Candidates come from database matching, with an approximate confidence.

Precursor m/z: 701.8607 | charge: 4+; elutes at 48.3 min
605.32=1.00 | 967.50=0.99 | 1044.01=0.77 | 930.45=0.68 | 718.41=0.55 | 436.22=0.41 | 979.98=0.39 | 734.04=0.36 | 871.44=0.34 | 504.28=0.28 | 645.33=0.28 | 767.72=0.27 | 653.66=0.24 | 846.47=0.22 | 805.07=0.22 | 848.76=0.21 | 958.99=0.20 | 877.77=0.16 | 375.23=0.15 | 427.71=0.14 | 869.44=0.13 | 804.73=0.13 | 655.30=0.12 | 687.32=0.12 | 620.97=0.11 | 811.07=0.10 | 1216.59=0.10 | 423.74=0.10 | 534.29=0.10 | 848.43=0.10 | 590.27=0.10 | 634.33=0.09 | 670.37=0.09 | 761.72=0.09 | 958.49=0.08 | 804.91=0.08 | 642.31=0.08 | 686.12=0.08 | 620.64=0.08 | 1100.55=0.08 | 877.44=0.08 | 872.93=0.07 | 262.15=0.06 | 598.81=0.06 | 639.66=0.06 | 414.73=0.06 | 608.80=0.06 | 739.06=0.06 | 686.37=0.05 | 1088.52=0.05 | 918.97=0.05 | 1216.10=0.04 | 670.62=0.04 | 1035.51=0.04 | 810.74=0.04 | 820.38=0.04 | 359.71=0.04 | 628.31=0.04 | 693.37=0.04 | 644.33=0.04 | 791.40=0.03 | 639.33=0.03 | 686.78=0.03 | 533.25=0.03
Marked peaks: y2 (262.15), y6++ (359.71), y3 (375.23), y7-H2O++ (414.73), y7++ (423.74), b7-NH3++ (427.71), b7++ (436.22), y4 (504.28), b4 (533.25), b9++ (534.29), b5 (590.27), b10++ (598.81), y5 (605.32), b16+++ (620.64), b16+++ isotope (620.97), b11++ (634.33), y17+++ (645.33), b17+++ (653.66), b6 (687.32), y6 (718.41), b19+++ (734.04), y19+++ (739.06), b20+++ (767.72), b14++ (791.40), y14++ (804.91), b21+++ (810.74), b21+++ isotope (811.07), y7 (846.47), b22+++ (848.43), b22+++ isotope (848.76), y15++ (869.44), b7 (871.44), b15++ (872.93), b23+++ (877.44), b23+++ isotope (877.77), y16++ (918.97), b16++ (930.45), y17-H2O++ (958.49), y17-NH3++ (958.99), y17++ (967.50), b17++ (979.98), b18-NH3++ (1035.51), b18++ (1044.01), b19++ (1100.55)
Suggested sequence: RDNFGPK[+56.0262]PVEAGKEYDVQITEISR, 90%
Modifications: propionylation on K7
Mass error: -0.1 ppm
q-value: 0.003
Measured neutral mass: 2803.414 Da
Residues the ladder does not order: R1-F4, G12-E14

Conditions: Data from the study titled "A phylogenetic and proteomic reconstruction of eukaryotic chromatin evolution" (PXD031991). Conditions of this sample: organism: Acanthamoeba castellanii; extract: acid-extracted histones. The enzyme used for digestion was trypsin. The measurements used Orbitrap Fusion Lumos as the mass spectrometer and CID for fragmentation.